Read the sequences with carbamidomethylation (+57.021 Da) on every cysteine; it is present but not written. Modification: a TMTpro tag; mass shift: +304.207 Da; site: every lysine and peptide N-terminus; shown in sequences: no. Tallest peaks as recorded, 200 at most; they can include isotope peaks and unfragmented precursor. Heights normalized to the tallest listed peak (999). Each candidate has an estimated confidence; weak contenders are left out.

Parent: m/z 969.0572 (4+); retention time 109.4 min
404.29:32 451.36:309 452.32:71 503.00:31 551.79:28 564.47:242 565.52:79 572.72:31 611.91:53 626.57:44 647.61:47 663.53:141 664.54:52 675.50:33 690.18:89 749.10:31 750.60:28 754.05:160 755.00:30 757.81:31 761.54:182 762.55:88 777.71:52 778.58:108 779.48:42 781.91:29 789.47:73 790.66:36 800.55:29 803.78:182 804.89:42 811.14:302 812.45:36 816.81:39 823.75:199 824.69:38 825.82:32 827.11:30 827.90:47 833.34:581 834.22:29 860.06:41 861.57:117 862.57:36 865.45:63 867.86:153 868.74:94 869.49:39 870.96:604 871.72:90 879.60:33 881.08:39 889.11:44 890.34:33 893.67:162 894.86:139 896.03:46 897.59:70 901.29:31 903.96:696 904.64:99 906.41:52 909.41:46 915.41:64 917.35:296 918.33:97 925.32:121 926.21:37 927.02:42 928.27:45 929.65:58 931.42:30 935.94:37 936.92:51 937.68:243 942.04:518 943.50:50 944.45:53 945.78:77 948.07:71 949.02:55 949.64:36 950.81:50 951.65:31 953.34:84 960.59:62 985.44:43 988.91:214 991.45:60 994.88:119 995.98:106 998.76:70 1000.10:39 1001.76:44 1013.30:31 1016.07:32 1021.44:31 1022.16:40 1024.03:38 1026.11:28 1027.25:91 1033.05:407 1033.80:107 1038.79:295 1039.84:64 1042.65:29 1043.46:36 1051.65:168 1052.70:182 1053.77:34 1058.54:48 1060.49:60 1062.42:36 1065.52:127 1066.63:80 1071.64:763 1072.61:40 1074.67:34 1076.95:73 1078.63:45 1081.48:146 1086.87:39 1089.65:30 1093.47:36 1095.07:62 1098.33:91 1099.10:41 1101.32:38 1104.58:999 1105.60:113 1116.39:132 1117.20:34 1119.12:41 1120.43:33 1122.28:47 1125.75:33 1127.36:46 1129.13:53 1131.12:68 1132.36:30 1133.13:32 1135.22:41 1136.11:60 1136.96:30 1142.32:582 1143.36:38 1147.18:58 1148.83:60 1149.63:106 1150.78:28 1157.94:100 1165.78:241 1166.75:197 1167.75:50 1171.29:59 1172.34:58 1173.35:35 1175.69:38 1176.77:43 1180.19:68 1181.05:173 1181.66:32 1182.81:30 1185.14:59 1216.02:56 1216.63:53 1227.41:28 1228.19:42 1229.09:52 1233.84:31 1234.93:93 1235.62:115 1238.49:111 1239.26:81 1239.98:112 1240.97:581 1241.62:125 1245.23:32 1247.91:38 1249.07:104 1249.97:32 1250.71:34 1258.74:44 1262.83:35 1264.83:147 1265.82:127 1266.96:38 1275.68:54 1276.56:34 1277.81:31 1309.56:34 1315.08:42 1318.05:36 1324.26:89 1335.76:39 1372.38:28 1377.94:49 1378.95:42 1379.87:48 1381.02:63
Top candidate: VLEDGKQQVQVVGLQEHLVNSADDVIK, 99%
Elemental formula: C152[13C]21H289N39[15N]6O53
Calculated monoisotopic mass: 3872.1829 Da
Precursor mass error: +4.3 ppm
Share of listed intensity explained: 27%
Bond coverage: 15 of 26
Protein match: Kinesin-like protein KIF2C (KIF2C, Q99661)
Protein positions: 421-447
Order not fixed by the main ion series: V1-D4, G5-Q7, V12-H17, S21-A22
Annotated peaks:
- y1, 451.36
- y1 13C, 452.32
- y2, 564.47
- y2 13C, 565.52
- y3, 663.53
- y3 13C, 664.54
- b7 2+, 690.18
- b8 2+, 754.05
- b4, 761.54
- b4 13C, 762.55
- y4, 778.58
- y4 13C, 779.48
- b9 2+, 803.78
- b10 2+, 867.86
- b18 3+, 870.96
- y5, 893.67
- b19 3+, 903.96
- b11 2+, 917.35
- b20 3+, 942.04
- y7, 1051.65
- y8, 1165.78
- y8 13C, 1166.75
- b17 2+, 1249.07
- y9, 1264.83
- y9 13C, 1265.82
- y10, 1377.94

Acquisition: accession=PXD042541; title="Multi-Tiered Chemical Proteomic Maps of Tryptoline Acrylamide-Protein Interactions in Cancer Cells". This sample is of Homo sapiens origin. Recorded for this sample: strain: Ramos; material: cells. The peptides result from digestion with trypsin. Method used for fragmentation: CID. Fragments were measured at unit resolution, so match them within 0.5 m/z.